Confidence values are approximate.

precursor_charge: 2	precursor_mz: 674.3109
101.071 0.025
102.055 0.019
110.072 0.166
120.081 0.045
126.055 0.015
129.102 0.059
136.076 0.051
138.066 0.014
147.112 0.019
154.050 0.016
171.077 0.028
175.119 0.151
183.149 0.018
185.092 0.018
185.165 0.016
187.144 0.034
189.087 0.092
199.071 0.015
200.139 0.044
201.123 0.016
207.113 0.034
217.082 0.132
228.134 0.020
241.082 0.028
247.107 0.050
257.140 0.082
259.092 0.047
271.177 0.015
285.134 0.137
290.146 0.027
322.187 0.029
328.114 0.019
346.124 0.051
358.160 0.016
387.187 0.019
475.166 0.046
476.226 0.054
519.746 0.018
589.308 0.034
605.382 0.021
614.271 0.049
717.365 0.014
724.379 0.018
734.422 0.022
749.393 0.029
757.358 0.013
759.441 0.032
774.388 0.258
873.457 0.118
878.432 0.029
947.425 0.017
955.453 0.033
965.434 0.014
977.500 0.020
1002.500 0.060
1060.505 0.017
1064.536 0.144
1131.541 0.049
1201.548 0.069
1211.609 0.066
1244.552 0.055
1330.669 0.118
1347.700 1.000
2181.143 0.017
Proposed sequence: SEEEVGQIWDR, probability 99%
Formula: C57H86N16O22
Calculated monoisotopic mass: 1346.6103 Da
Precursor error: -2.2 ppm
Explained intensity: 30%
Backbone bonds with an ion: 9 of 10
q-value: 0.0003
Neutral mass: 1346.607 Da
Fragment assignments: y6 = 774.388, y1 = 175.119, b2 = 217.082, y7 = 873.457, a2 = 189.087, y8 = 1002.500, y3 = 476.226, b3 = 346.124, y9 = 1131.541, b4 = 475.166, y4 = 589.308, y2 = 290.146, immonium Q = 101.071, immonium E = 102.055, b3-H2O = 328.114, int. EEV = 358.160, b2-H2O = 199.071, y5 = 717.365, y6-NH3 = 757.358

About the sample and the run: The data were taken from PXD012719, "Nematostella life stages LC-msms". The analysed material came from Nematostella vectensis. Enzyme: trypsin. What were the spectra measured on? Q Exactive. Peaks come from MaxQuant's processed lists, in which most multiply charged fragments are given as 1+.